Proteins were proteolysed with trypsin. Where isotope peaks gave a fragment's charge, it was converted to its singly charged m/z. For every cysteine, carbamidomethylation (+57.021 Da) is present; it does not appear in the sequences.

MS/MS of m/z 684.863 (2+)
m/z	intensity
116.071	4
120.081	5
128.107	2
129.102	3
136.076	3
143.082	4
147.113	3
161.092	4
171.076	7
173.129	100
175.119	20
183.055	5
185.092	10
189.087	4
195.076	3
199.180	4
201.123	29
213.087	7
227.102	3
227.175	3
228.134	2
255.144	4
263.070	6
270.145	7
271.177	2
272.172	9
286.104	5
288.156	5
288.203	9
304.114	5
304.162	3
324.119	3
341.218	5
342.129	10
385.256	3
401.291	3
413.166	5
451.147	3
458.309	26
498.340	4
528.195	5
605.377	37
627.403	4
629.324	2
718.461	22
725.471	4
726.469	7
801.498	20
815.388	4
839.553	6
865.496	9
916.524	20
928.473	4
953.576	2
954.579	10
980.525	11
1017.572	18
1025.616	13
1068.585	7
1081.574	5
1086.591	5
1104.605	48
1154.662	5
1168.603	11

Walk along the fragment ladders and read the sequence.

With a charge of 2+, the precursor at m/z 684.863 amounts to 1367.711 Da as a neutral molecule.

y series | from C-terminus | start H2O + H+ (19.018):
y1 175.119: +156.101 = R
y2 288.203: +113.084 = L/I
y3 401.291: +113.088 = L/I
y4 458.309: +57.018 = G
y5 605.377: +147.068 = F
y6 718.461: +113.084 = L/I
y7 865.496: +147.035 = M(+15.99)
y8 980.525: +115.029 = D
y9 1081.574: +101.049 = T
y10 1168.603: +87.029 = S
Delta (MH+ - last y): 200.12 = tentatively L/I + S, or T + V, order unknown

The b series is read from the N-terminus and starts from a proton (1.007):
b2 201.123: +200.116 = tentatively L/I + S, or T + V, order unknown
b3 288.156: +87.033 = S

The steps fix <gap 200.116>STDM[Oxidation]LFGLLR, where a mass stands for residues that they leave open. Any L could be I.

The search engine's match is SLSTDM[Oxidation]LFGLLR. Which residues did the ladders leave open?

200.116: SL, 200.116 by calculation
Peptide mass: 1367.712 Da (calculated).

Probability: 0.99
Peak labels: 175.12 (y1), 288.20 (y2), 401.29 (y3), 458.31 (y4), 605.38 (y5), 718.46 (y6), 865.50 (y7), 980.53 (y8), 1081.57 (y9), 1168.60 (y10), 201.12 (b2), 288.16 (b3), 271.18 (y2-17), 801.50 (y7-64), 916.52 (y8-64), 1017.57 (y9-64), 1104.61 (y10-64), 270.15 (b3-18), 173.13 (a2), 161.09 (internal ST-28), 171.08 (internal ST-18), 189.09 (internal ST), 199.18 (internal LL-28), 227.18 (internal LL), 263.07 (internal DM[Oxidation]), 286.10 (internal STD-18), 304.11 (internal STD), 451.15 (internal STDM[Oxidation]), 120.08 (F immonium)